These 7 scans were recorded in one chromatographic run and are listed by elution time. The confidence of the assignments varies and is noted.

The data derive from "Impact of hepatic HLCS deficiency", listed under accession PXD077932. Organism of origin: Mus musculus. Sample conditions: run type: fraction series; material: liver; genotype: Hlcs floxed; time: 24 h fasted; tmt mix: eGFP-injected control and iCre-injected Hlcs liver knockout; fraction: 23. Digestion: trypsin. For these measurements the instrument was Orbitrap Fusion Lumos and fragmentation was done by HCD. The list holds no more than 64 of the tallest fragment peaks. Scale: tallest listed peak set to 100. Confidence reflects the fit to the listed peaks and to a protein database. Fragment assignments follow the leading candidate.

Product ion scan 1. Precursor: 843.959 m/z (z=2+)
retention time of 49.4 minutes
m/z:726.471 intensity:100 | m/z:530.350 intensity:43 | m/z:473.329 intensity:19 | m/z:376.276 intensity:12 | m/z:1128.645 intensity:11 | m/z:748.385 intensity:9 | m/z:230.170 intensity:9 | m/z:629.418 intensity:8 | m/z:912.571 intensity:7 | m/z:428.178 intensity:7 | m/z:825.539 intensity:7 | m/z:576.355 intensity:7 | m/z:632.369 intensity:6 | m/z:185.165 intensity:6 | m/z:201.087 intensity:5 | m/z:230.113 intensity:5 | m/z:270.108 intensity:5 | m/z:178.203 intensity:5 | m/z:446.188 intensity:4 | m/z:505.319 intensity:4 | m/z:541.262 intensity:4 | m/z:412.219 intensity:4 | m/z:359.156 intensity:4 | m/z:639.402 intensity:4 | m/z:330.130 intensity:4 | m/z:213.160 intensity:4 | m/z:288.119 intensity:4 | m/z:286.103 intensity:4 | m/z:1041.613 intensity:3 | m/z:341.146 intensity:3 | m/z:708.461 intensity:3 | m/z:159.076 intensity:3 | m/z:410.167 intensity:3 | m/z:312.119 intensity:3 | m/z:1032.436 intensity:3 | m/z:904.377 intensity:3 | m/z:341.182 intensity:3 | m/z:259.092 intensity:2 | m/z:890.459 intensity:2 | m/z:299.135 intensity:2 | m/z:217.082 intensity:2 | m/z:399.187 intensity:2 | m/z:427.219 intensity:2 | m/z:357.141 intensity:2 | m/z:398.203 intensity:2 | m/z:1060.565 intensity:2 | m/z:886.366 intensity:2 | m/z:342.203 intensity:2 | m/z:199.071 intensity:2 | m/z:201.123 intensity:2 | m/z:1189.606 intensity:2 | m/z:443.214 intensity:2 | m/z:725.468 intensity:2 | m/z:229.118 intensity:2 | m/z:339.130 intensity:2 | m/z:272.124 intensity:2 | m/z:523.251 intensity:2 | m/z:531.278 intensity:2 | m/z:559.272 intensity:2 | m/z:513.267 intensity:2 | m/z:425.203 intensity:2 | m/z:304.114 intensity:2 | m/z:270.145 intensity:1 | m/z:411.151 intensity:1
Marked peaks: y1 +K[TMT6plex] at 376.276, y2 +P at 473.329, y3 +G at 530.350, y4 +V at 629.418, y5 +P at 726.471, y6 +V at 825.539, y7 +S at 912.571, y8 +E at 1041.613, y9 +S at 1128.645, b2 +SA at 159.076, b3 +A at 230.113, b4 +E at 359.156, b5 +S at 446.188, b6 +I at 559.272, b4-18 at 341.146, b5-18 at 428.178, b6-18 at 541.262, a6 at 531.278, int. ES-18 at 199.071, int. AE at 201.087, int. SI at 201.123, int. ES at 217.082, int. AES-18 at 270.108, int. AAE at 272.124, int. SES-18 at 286.103, int. AES at 288.119, int. SES at 304.114, intact tag at 230.170
Peptide matches:
1. SAAESISESVPVGPK[TMT6plex]	99%

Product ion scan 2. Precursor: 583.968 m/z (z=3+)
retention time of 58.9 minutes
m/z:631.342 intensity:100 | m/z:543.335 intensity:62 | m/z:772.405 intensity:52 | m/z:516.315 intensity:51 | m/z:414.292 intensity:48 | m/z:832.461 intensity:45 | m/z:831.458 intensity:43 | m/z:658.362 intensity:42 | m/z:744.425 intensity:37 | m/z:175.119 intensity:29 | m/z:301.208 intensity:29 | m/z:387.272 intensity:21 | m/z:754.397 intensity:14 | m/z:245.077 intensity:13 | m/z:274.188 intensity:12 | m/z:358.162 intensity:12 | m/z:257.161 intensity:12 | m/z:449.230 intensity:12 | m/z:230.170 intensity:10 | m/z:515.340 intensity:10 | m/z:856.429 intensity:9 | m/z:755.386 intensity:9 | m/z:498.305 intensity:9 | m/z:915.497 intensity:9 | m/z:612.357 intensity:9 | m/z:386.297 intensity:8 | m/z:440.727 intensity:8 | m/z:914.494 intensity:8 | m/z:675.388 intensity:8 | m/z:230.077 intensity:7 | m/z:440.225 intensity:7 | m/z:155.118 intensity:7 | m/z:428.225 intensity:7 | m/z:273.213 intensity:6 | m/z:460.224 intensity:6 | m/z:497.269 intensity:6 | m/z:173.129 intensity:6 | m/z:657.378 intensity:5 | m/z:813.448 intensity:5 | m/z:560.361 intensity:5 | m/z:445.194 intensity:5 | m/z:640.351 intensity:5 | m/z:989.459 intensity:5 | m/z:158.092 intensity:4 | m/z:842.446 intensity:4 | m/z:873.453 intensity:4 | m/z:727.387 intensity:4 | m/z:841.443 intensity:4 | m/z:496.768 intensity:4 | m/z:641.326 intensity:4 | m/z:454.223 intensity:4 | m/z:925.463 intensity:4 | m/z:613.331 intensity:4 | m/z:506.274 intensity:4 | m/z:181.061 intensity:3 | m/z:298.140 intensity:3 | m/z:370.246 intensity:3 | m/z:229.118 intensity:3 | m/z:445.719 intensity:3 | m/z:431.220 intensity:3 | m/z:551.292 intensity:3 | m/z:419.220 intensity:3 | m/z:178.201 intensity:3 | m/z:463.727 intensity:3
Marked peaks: y1 +R at 175.119, y2 +V at 274.188, y3 +I at 387.272, y4 +E at 516.315, y5 +D at 631.342, y6 +L at 744.425, y7 +S at 831.458, b1 +[TMT6plex]-A at 301.208, b2 +L at 414.292, b3 +E at 543.335, b4 +N[Deamidated] at 658.362, b5 +N at 772.405, y1-17 at 158.092, y2-17 at 257.161, y3-17 at 370.246, y4-18 at 498.305, y5-18 at 613.331, y7-18 at 813.448, y8-64 at 914.494, b4-18 at 640.351, b5-18 at 754.397, a1 at 273.213, a2 at 386.297, a3 at 515.340, int. LD at 229.118, int. N[Deamidated]N at 230.077, int. EN[Deamidated] at 245.077, int. LEN[Deamidated] at 358.162, int. SLDE at 445.194, intact tag at 230.170, y7 M+1 at 832.461, y8-64 M+1 at 915.497
Peptide matches:
1. [TMT6plex]-ALEN[Deamidated]NM[Oxidation]SLDEIVR	80%
2. [TMT6plex]-ALENN[Deamidated]M[Oxidation]SLDEIVR	15%
Same sequence; the site is what is uncertain.

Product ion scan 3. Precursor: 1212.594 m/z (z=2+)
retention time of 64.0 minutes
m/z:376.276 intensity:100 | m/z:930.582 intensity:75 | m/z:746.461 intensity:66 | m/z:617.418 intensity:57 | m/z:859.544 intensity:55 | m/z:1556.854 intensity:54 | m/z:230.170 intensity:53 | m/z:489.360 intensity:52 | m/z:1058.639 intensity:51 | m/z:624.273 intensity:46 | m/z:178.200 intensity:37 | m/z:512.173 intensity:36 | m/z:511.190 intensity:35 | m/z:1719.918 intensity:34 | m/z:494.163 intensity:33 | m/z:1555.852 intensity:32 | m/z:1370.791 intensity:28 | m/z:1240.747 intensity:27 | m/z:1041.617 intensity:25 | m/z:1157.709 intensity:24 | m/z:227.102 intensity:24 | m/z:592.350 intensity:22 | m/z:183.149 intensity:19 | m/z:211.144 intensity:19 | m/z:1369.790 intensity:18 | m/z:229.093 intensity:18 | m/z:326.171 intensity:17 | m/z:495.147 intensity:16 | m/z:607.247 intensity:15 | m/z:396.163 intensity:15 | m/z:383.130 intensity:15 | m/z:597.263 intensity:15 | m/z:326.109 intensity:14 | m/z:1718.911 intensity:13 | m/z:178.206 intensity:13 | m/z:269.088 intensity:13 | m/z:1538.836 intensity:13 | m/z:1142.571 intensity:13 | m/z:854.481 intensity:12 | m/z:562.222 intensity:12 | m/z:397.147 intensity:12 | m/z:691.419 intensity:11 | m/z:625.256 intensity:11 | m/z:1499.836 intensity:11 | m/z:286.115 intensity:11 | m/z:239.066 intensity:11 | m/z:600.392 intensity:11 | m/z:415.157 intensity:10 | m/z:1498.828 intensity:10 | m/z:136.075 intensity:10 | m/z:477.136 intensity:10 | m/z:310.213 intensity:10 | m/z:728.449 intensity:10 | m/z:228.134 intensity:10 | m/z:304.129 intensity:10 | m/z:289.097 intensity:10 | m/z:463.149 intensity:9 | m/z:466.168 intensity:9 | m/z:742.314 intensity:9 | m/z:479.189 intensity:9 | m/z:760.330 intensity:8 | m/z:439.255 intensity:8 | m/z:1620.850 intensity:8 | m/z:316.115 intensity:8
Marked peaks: y1 +K[TMT6plex] at 376.276, y2 +L at 489.360, y3 +Q at 617.418, y4 +E at 746.461, y5 +L at 859.544, y6 +A at 930.582, y7 +Q at 1058.639, y8 +V at 1157.709, b5 at 415.157, y3-17 at 600.392, y4-18 at 728.449, y7-17 at 1041.617, y9-64 at 1240.747, y10-64 at 1369.790, y11-64 at 1498.828, y12-64 at 1555.852, y13-64 at 1718.911, b5-18 at 397.147, b6-18 at 511.190, b6-17 at 512.173, b7-18 at 624.273, b7-17 at 625.256, int. NL at 228.134, int. NN at 229.093, int. GNN at 286.115, int. GEE at 316.115, int. GEEM[Oxidation] at 463.149, imm. Y at 136.075, intact tag at 230.170, y10-64 M+1 at 1370.791, y11-64 M+1 at 1499.836, y12-64 M+1 at 1556.854
Peptide matches:
1. EGGGNNLYGEEM[Oxidation]VQALEQLK[TMT6plex]	90%

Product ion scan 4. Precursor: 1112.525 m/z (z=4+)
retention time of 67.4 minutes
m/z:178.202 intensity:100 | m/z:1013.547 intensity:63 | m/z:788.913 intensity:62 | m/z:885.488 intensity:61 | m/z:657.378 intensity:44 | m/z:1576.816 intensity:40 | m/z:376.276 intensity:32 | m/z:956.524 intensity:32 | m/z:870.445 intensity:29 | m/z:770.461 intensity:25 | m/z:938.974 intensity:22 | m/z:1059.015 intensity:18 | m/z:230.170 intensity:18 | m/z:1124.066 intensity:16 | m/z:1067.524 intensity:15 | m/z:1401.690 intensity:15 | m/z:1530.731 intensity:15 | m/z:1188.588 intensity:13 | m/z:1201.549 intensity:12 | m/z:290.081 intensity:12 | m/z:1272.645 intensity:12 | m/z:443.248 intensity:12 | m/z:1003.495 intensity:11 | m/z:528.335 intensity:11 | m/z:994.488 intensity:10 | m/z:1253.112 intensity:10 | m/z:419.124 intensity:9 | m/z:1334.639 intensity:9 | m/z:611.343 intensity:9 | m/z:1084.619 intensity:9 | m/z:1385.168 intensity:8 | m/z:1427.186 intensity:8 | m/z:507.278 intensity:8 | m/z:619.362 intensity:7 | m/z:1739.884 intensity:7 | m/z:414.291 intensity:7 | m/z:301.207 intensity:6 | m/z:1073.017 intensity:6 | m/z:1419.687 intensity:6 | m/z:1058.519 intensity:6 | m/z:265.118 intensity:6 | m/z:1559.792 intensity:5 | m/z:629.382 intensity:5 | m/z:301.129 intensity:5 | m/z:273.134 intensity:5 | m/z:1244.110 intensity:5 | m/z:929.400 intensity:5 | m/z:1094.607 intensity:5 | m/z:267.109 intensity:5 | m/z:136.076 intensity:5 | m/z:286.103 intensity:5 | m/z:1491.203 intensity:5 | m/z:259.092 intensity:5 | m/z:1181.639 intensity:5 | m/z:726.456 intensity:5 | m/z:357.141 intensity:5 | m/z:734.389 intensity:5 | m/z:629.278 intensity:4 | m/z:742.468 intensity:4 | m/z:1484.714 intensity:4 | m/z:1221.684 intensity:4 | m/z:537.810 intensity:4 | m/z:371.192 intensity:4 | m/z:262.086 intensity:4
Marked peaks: y1 +K[TMT6plex] at 376.276, y3 +QD at 619.362, y4 +D at 734.389, y7^2+ +ALR at 537.810, y8 +F at 1221.684, y8^2+ at 611.343, y11 +PEE at 1576.816, y11^2+ at 788.913, y12 +Y at 1739.884, y12^2+ at 870.445, y13^2+ +H at 938.974, y14^2+ +E at 1003.495, y15^2+ +Q at 1067.524, y16^2+ +I at 1124.066, y17^2+ +E at 1188.588, y18^2+ +E at 1253.112, y19^2+ +Y at 1334.639, y20^2+ +T at 1385.168, b1 +[TMT6plex]-A at 301.207, b2 +L at 414.291, b3 +N at 528.335, b4 +E at 657.378, b5 +I at 770.461, b6 +D at 885.488, b7 +A at 956.524, b8 +G at 1013.547, b10 +VC[Carbamidomethyl] at 1272.645, b11 +E at 1401.690, b12 +E at 1530.731, y11-17 at 1559.792, y14-18^2+ at 994.488, y15-18^2+ at 1058.519, y15-17^2+ at 1059.015, y18-18^2+ at 1244.110, b9-18 at 1094.607, a4 at 629.382, a5 at 742.468, int. EE at 259.092, int. C[Carbamidomethyl]E-28 at 262.086, int. TY at 265.118, int. EH at 267.109, int. HY-28 at 273.134, int. C[Carbamidomethyl]E at 290.081, int. HY at 301.129, int. EIQ at 371.192, int. C[Carbamidomethyl]EE at 419.124, imm. Y at 136.076, intact tag at 230.170
Peptide matches:
1. [TMT6plex]-ALNEIDAGVC[Carbamidomethyl]EEM[Oxidation]TYEEIQEHYPEEFALRDQDK[TMT6plex] via the M+1 peak	99%

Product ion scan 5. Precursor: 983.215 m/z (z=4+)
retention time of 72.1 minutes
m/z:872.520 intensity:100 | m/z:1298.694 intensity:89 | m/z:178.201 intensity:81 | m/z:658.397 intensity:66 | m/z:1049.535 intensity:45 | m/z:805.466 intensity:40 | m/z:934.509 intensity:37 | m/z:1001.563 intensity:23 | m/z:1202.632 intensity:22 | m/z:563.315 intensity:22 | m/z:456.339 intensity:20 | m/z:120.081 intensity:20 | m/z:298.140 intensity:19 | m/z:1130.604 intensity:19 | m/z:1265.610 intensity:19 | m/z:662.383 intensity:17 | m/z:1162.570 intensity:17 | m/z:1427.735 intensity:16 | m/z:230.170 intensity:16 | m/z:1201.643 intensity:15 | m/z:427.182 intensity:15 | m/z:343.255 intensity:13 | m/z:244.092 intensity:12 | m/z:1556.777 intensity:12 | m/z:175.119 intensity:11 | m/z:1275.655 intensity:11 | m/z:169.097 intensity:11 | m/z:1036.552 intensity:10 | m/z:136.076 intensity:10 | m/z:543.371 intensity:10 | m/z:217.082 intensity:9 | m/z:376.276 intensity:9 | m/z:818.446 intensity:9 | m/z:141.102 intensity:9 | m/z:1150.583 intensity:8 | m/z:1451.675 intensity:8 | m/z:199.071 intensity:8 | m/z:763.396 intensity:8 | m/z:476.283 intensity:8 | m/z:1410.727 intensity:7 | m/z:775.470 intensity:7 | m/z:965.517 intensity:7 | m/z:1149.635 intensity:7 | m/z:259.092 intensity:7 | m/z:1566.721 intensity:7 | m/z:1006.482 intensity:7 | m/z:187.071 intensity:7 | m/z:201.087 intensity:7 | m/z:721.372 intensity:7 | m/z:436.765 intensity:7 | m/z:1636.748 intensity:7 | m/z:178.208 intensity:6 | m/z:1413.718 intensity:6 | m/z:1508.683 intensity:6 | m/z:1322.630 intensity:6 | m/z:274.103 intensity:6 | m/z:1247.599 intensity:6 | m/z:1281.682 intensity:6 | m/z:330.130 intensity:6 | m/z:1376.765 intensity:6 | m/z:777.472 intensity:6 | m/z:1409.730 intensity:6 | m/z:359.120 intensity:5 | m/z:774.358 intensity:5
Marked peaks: y1 +R at 175.119, y4 +SIT at 476.283, y5 +S at 563.315, y6 +V at 662.383, y7 +L at 775.470, y8 +P at 872.520, y8^2+ at 436.765, y9 +E at 1001.563, y10 +E at 1130.604, y11 +A at 1201.643, y12 +P at 1298.694, y13 +E at 1427.735, y14 +E at 1556.777, b1 +[TMT6plex]-L at 343.255, b2 +I at 456.339, b3 +S at 543.371, b4 +D at 658.397, b5 +F at 805.466, b6 +E at 934.509, b7 +D at 1049.535, b8 +T at 1150.583, b9 +D at 1265.610, b10 +G at 1322.630, b11 +E at 1451.675, b12 +G at 1508.683, b14 +GA at 1636.748, y13-18 at 1409.730, b9-18 at 1247.599, a5 at 777.472, int. PA-28 at 141.102, int. PA at 169.097, int. GE at 187.071, int. DT-18 at 199.071, int. AE at 201.087, int. DT at 217.082, int. NE at 244.092, int. EE at 259.092, int. TDG at 274.103, int. EPA at 298.140, int. AEE at 330.130, int. DNE at 359.120, int. EEPA at 427.182, imm. F at 120.081, imm. Y at 136.076, intact tag at 230.170, y13-18 M+1 at 1410.727
Peptide matches:
1. [TMT6plex]-LISDFEDTDGEGGAYTDNELEEPAEEPLVSSITR via the M+2 peak	95%

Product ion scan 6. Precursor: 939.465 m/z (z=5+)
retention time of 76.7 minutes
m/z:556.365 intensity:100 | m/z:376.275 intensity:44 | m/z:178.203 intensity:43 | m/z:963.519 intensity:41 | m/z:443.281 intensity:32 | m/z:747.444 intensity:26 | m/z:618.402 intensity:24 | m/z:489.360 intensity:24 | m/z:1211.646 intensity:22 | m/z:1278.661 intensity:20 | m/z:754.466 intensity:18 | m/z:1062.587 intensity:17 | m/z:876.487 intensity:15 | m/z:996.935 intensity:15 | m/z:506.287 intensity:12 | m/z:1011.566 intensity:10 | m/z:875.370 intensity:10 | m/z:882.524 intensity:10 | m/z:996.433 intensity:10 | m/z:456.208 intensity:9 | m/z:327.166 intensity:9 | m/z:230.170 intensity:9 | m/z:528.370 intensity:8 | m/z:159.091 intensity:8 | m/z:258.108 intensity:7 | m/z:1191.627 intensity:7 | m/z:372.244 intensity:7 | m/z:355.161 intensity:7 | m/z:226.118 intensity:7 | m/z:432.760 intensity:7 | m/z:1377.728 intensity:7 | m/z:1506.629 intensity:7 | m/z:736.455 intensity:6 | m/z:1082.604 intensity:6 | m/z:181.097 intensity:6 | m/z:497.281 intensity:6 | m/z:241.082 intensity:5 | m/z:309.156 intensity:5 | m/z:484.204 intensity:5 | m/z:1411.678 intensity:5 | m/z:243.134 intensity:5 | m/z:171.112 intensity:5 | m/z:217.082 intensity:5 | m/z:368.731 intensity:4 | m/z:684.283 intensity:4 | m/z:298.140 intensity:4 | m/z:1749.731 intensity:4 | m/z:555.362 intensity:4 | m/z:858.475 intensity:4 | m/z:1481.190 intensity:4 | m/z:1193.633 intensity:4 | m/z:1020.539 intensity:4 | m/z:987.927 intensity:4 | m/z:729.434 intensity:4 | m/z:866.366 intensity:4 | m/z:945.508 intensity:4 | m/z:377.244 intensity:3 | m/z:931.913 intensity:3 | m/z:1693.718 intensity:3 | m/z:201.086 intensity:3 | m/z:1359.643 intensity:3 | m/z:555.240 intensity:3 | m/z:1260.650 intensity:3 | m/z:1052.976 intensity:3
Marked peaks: y1 +K[TMT6plex] at 376.275, y2 +L at 489.360, y3 +E at 618.402, y4 +E at 747.444, y5 +E at 876.487, y6 +S at 963.519, y7 +V at 1062.587, y8 +E at 1191.627, y9 +S at 1278.661, y10 +V at 1377.728, b2 +[TMT6plex]-AA at 372.244, b3 +A at 443.281, b4 +L at 556.365, b6 +PT at 754.466, b7 +Q at 882.524, b8 +E at 1011.566, b9 +A at 1082.604, b10 +E at 1211.646, b23^2+ at 1359.643, b25^2+ +WG at 1481.190, y4-18 at 729.434, y5-18 at 858.475, y6-18 at 945.508, y9-18 at 1260.650, b6-18 at 736.455, b10-18 at 1193.633, a4 at 528.370, int. GI at 171.112, int. EA at 201.086, int. SE at 217.082, int. PQ at 226.118, int. IE at 243.134, int. QE at 258.108, int. AEP at 298.140, int. PTQ-18 at 309.156, int. PTQ at 327.166, int. EPQ at 355.161, int. PTQE at 456.208, int. EPQE at 484.204, int. PQEEA at 555.240, int. PQEEAE at 684.283, imm. W at 159.091, intact tag at 230.170
Peptide matches:
1. [TMT6plex]-AAALPTQEAEPQEEAEVVHEDN[Deamidated]EWGIELVSEVSEEELK[TMT6plex]	70%
2. [TMT6plex]-AAALPTQEAEPQ[Deamidated]EEAEVVHEDNEWGIELVSEVSEEELK[TMT6plex]	20%

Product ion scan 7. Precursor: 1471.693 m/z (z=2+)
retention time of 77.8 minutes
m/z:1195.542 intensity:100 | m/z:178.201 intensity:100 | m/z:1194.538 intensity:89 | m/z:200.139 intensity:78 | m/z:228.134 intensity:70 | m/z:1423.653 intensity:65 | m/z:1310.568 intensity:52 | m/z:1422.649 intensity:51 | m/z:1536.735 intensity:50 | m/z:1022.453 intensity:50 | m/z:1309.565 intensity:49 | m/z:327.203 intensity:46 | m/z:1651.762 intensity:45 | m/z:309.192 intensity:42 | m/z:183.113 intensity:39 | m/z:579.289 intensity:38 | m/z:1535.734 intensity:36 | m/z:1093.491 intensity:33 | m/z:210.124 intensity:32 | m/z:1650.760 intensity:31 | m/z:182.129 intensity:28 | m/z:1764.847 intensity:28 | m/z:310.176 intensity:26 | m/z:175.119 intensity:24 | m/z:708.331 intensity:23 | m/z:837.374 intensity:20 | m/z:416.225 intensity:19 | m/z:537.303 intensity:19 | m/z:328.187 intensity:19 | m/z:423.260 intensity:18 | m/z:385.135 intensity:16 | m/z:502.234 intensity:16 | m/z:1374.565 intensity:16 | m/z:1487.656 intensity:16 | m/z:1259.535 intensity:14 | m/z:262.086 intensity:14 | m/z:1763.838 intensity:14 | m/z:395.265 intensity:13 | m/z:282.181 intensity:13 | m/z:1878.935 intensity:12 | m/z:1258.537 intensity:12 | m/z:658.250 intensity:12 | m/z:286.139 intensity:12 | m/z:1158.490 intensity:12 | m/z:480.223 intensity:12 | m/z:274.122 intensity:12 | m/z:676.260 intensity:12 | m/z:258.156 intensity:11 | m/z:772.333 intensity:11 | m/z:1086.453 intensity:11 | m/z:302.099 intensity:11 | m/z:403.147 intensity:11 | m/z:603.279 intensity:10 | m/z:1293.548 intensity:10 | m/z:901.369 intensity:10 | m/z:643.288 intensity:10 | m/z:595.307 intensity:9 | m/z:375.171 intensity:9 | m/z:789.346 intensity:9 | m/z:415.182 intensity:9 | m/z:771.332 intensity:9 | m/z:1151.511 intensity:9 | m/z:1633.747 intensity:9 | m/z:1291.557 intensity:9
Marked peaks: y1 +R at 175.119, y4 +SAM[Oxidation] at 480.223, y5 +Y at 643.288, y6 +E at 772.333, y7 +E at 901.369, y9 +GQ at 1086.453, y11 +TA at 1258.537, y21^2+ at 1194.538, b2 +QV at 228.134, b3 +V at 327.203, y2-64 at 258.156, y4-64 at 416.225, y5-64 at 579.289, y6-64 at 708.331, y7-64 at 837.374, y9-64 at 1022.453, y10-64 at 1093.491, y12-64 at 1309.565, y13-64 at 1422.649, y14-64 at 1535.734, y15-64 at 1650.760, y16-64 at 1763.838, b2-18 at 210.124, b3-18 at 309.192, b3-17 at 310.176, b4-17 at 423.260, b5-18 at 537.303, b6-17 at 595.307, a2 at 200.139, int. IDG at 286.139, int. DGE at 302.099, int. VID at 328.187, int. TC[Carbamidomethyl]L at 375.171, int. DGET at 403.147, int. IDGE at 415.182, int. C[Carbamidomethyl]LLD at 502.234, y11 M+1 at 1259.535, y12-64 M+1 at 1310.568, y13-64 M+1 at 1423.653, y14-64 M+1 at 1536.735, y15-64 M+1 at 1651.762, y16-64 M+1 at 1764.847
Peptide matches:
1. QVVIDGETC[Carbamidomethyl]LLDILDTAGQEEYSAM[Oxidation]R	90%